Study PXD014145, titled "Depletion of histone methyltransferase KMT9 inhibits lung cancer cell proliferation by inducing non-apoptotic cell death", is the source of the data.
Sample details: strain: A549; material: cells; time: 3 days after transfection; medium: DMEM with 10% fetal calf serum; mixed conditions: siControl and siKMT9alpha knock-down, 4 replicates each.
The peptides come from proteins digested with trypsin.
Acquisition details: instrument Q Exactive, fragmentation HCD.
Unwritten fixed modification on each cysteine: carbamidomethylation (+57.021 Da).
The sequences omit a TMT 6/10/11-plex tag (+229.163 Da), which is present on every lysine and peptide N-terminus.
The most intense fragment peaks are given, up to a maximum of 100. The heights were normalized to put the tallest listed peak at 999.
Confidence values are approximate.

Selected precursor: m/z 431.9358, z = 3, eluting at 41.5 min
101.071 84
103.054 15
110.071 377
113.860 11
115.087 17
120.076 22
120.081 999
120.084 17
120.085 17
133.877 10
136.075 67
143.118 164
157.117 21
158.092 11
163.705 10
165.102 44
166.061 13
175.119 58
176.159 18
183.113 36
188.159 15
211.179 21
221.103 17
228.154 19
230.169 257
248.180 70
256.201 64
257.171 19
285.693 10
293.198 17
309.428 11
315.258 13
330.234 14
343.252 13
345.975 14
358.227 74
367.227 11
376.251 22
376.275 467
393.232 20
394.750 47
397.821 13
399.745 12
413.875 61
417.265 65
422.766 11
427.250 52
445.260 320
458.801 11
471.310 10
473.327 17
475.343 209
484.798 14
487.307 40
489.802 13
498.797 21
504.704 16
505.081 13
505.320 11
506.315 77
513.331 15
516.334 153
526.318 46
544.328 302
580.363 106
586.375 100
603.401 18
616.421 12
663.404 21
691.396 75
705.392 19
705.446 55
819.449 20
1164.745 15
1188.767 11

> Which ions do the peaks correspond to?
101.071 [imm(Q)] | 120.081 [imm(F)] | 230.169 [cleaved tag] | 330.234 [a2] | 358.227 [b2] | 367.227 [y4-NH3^2] | 376.275 [y1] | 417.265 [a3] | 427.250 [b3-H2O] | 445.260 [b3] | 475.343 [y2] | 516.334 [a4] | 526.318 [b4-H2O] | 544.328 [b4] | 586.375 [y3-NH3] | 603.401 [y3] | 663.404 [a5] | 691.396 [b5] | 819.449 [b6]

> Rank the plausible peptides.
GASVFQVK
Est. probability: 99%